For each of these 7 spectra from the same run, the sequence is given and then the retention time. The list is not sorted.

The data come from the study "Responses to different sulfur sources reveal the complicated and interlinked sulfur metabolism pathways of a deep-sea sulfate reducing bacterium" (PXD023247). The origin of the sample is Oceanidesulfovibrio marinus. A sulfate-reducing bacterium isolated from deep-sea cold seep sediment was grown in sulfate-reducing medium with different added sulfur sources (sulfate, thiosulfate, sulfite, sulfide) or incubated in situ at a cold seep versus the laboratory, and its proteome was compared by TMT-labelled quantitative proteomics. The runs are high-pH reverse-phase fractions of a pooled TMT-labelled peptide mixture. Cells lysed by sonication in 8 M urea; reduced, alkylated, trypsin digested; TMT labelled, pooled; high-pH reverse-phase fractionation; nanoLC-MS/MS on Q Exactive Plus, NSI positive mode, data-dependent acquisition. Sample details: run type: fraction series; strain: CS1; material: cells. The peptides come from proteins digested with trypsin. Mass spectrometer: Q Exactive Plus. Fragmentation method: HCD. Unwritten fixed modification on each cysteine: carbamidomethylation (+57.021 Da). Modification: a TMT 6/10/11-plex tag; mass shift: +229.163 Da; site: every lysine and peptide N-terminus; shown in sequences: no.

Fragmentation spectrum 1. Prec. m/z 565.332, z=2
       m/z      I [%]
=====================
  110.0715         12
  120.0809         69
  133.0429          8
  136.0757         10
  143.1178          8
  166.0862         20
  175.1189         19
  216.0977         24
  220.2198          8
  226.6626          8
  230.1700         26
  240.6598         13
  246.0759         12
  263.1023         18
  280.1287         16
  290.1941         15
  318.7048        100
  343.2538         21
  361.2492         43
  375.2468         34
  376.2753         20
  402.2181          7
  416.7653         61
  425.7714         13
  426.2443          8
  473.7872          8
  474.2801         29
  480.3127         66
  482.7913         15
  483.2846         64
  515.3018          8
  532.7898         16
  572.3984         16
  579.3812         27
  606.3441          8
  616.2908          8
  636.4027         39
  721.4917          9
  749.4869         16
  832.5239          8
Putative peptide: IHVGLTNF [very high]
Peak assignments: H immonium (110.0715), F immonium (120.0809), y1 (166.0862), int TN (216.0977), cleaved tag (230.1700), y2-NH3 (263.1023), y2 (280.1287), b4++ (318.7048), b1 (343.2538), b5++ (375.2468), b6-H2O++ (416.7653), b6++ (425.7714), b7-H2O++ (473.7872), b7-NH3++ (474.2801), b2 (480.3127), b7++ (482.7913), b3 (579.3812), b4 (636.4027), a5 (721.4917), b5 (749.4869), b6-H2O (832.5239)
Retention time: 41.9 min

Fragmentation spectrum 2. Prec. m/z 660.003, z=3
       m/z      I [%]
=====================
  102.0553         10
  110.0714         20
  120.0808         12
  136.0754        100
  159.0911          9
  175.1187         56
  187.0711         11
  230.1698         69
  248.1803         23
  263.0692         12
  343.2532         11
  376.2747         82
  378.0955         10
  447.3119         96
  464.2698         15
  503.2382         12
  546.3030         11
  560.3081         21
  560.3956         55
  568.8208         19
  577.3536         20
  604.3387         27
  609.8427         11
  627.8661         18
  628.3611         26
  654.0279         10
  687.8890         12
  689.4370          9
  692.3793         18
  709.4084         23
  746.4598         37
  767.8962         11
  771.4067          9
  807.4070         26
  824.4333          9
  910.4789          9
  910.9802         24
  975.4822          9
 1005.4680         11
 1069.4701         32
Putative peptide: YALDDM(ox)DYGELAK [very high]
Peak assignments: E immonium (102.0553), Y immonium (136.0754), int GE (187.0711), cleaved tag (230.1698), int DM(ox) (263.0692), y1 (376.2747), int DDM(ox) (378.0955), y2 (447.3119), b2 (464.2698), y3 (560.3956), b3 (577.3536), y4 (689.4370), b4 (692.3793), y5 (746.4598), b5 (807.4070), b7-CH4SO (1005.4680), b7 (1069.4701)
Retention time: 38.1 min

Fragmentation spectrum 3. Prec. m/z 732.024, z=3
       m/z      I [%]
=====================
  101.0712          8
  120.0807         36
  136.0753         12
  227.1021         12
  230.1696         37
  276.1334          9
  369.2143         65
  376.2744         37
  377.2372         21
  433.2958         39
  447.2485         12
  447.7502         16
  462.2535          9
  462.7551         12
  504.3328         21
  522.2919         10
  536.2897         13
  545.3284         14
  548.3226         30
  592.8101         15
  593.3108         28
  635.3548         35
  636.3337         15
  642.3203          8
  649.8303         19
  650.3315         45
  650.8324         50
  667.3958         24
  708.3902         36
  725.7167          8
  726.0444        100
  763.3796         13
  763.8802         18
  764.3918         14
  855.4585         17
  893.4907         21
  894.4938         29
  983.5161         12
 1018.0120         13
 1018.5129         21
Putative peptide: FPAYFQQGDM(ox)ESN(deam)GK [very high]
Peak assignments: Q immonium (101.0712), F immonium (120.0807), Y immonium (136.0753), cleaved tag (230.1696), y1 (376.2744), b1 (377.2372), y2 (433.2958), b3 (545.3284), y3 (548.3226), y4 (635.3548), b4 (708.3902), y5 (764.3918), b5 (855.4585), b6 (983.5161)
Retention time: 39.4 min

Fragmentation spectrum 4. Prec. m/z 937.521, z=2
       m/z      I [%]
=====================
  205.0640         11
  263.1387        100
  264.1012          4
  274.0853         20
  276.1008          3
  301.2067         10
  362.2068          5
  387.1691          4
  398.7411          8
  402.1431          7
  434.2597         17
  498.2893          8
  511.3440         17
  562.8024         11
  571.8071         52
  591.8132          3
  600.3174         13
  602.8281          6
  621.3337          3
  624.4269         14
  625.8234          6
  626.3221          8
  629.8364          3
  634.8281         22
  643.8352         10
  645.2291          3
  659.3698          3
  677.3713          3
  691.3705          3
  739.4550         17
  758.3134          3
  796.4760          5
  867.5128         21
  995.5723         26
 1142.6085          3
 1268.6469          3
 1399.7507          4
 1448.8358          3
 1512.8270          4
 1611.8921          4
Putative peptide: APILDGAQM(ox)GSLLVPF [very high]
Peak assignments: int M(ox)G (205.0640), y2 (263.1387), int QM(ox) (276.1008), b1 (301.2067), y3 (362.2068), b3 (511.3440), b4 (624.4269), b5 (739.4550), b6 (796.4760), b7 (867.5128), b8 (995.5723), b9 (1142.6085), b11-H2O (1268.6469), b12 (1399.7507), b13-CH4SO (1448.8358), b13 (1512.8270), b14 (1611.8921)
Retention time: 57.5 min

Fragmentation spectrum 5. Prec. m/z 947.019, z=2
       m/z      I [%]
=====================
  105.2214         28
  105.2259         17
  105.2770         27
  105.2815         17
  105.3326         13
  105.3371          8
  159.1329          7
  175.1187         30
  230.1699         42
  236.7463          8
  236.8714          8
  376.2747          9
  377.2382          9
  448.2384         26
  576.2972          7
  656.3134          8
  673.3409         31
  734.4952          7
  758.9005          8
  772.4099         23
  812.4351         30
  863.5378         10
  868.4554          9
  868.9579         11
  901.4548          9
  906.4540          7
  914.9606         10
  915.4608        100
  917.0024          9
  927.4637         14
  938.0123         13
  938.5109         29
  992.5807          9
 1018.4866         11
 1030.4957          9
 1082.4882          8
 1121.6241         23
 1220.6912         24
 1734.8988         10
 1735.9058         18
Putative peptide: FKEEEVPGGWTR [very high]
Peak assignments: y1 (175.1187), cleaved tag (230.1699), b1 (377.2382), y6-NH3 (656.3134), y6 (673.3409), b2 (734.4952), y11++ (758.9005), y7 (772.4099), b3 (863.5378), y8 (901.4548), prec-H2O++ (938.0123), prec-NH3++ (938.5109), b4 (992.5807), y9 (1030.4957), b5 (1121.6241), b6 (1220.6912)
Retention time: 31.4 min

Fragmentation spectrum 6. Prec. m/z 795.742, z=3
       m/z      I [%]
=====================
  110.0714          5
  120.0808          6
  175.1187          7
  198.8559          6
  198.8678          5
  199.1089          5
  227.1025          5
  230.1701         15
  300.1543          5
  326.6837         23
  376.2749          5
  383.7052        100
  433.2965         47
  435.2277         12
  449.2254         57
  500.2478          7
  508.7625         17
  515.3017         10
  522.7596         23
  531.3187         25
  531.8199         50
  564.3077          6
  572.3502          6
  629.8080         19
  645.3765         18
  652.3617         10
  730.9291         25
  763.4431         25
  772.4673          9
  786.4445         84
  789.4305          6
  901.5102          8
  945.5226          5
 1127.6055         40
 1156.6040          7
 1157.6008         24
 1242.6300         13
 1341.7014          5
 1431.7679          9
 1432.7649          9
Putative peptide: GVEHNMFVDPEESLANVLR [very high]
Peak assignments: H immonium (110.0714), F immonium (120.0808), y1 (175.1187), int PE-CO (199.1089), int PE (227.1025), cleaved tag (230.1701), b4++ (326.6837), b5++ (383.7052), b6++ (449.2254), b3 (515.3017), b7++ (522.7596), y10++ (564.3077), y5 (572.3502), b9++ (629.8080), b4 (652.3617), y7 (772.4673), y8 (901.5102), y10 (1127.6055), y11 (1242.6300), y12 (1341.7014)
Retention time: 49.2 min

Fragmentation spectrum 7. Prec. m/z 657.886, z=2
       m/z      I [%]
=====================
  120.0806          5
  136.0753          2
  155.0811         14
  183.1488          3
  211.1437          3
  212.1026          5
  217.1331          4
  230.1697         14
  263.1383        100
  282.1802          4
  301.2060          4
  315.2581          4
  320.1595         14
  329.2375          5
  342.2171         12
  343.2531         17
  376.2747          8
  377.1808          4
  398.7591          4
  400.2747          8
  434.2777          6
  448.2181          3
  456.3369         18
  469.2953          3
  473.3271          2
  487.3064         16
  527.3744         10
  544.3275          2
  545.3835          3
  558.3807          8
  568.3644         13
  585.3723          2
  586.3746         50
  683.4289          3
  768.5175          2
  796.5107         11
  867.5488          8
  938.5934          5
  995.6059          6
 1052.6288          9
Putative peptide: AVSVPIAAGGPF [very high]
Peak assignments: F immonium (120.0806), int GP (155.0811), int PI-CO (183.1488), int PI (211.1437), int GGP (212.1026), cleaved tag (230.1697), y2 (263.1383), int PIA (282.1802), b1 (301.2060), y3 (320.1595), y4 (377.1808), b2 (400.2747), y5 (448.2181), b3-H2O (469.2953), b3 (487.3064), a4 (558.3807), b4-H2O (568.3644), b4 (586.3746), b5 (683.4289), a6 (768.5175), b6 (796.5107), b7 (867.5488), b8 (938.5934), b9 (995.6059), b10 (1052.6288)
Retention time: 51.7 min